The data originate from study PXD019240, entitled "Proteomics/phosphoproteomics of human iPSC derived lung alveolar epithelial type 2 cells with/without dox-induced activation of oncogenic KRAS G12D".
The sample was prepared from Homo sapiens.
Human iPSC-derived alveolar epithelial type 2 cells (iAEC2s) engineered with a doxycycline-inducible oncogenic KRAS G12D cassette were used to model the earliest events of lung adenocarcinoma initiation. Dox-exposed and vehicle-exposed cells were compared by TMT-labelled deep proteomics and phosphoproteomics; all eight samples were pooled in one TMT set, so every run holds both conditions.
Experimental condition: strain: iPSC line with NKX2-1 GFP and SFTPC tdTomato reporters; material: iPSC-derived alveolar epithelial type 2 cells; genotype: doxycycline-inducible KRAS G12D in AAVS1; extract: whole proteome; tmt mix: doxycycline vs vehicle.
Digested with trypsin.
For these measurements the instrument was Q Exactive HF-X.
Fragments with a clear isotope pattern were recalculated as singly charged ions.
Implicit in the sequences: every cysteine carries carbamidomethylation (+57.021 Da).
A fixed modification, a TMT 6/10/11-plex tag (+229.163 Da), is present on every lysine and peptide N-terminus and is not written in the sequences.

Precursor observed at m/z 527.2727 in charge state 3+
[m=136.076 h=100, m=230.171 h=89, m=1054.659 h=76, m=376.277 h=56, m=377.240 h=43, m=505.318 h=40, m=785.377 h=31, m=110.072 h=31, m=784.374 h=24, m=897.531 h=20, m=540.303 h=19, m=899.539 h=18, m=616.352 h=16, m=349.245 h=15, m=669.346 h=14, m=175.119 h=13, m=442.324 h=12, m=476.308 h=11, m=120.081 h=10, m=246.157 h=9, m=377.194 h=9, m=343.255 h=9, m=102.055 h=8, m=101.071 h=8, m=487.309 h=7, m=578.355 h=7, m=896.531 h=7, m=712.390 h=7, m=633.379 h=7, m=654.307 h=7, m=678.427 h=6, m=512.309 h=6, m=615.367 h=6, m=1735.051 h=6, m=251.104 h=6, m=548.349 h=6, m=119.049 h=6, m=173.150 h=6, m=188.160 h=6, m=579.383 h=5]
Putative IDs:
1) FYEDYQEK: near certain
Formula: C68[13C]8H108N12[15N]2O22; Precursor mass error: -0.6 ppm; Explained intensity: 60%; Bond coverage: 7 of 7; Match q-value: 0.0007; Protein: ATPase family gene 2 protein homolog A (AFG2A, Q8NB90); Residues: 880-887; Species: Homo sapiens; Neutral mass: 1578.796 Da
Annotated peaks: 136.076 = Y immonium; 230.171 = whole tag; 376.277 = y1; 377.240 = b1; 505.318 = y2; 784.374 = b4; 540.303 = b2; 616.352 = y3-NH3; 349.245 = a1; 669.346 = b3; 120.081 = F immonium; 102.055 = E immonium; 101.071 = Q immonium; 487.309 = y2-H2O; 633.379 = y3; 512.309 = a2; 615.367 = y3-H2O